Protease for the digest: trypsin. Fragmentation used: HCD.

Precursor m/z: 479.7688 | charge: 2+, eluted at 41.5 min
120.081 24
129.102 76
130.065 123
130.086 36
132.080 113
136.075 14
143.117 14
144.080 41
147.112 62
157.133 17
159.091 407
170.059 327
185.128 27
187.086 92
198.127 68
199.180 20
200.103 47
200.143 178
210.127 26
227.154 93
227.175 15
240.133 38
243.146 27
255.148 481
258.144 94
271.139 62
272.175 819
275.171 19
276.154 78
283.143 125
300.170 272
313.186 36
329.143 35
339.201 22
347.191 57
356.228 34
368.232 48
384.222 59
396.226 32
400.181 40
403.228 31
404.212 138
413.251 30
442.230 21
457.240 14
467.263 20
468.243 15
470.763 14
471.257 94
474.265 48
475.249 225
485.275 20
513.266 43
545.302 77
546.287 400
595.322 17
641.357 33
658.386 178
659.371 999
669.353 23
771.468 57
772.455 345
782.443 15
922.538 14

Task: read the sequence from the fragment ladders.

The precursor has m/z 479.7688 and charge 2+, which gives a neutral mass of 957.523 Da.

y series, read from the C-terminus, beginning at water plus a proton (19.018):
y1 147.112: +128.094 = K
y2 276.154: +129.042 = maybe E
y3 347.191: +71.037 = A
y4 404.212: +57.021 = G
y5 475.249: +71.037 = A
y6 546.287: +71.038 = A
y7 659.371: +113.084 = L/I
y8 772.455: +113.084 = L/I
From the last y ion up to MH+: 186.08 = W

The b ladder begins at 1.007 (a proton) and is read from the N-terminus:
b2 300.170: +299.163 = a gap consistent with L/I + W
b3 413.251: +113.081 = L/I

Reading, N- to C-terminus: WLLAAGA(129.042 Da)K (unresolved stretches are given as masses). I and L are not distinguished.

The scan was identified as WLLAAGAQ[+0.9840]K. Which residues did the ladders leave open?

129.042 = Q[+0.9840] (calculated 129.043)
Peptide mass: 957.528 Da (calculated).

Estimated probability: 0.99
Peaks accounted for: 659.371 y7, 272.175 a2, 159.091 immonium W, 546.287 y6, 772.455 y8, 300.170 b2, 475.249 y5, 404.212 y4, 471.257 precursor-NH3^2, 258.144 y2-H2O, 276.154 y2, 129.102 y1-H2O, 147.112 y1, 271.139 AAGA internal, 347.191 y3, 200.103 AAG internal, 313.186 LAAG internal, 130.086 y1-NH3, 329.143 AGAQ[+0.9840] internal, 413.251 b3, 185.128 LA internal, 199.180 LL-CO internal, 157.133 LA-CO internal, 227.175 LL internal, 470.763 precursor-H2O^2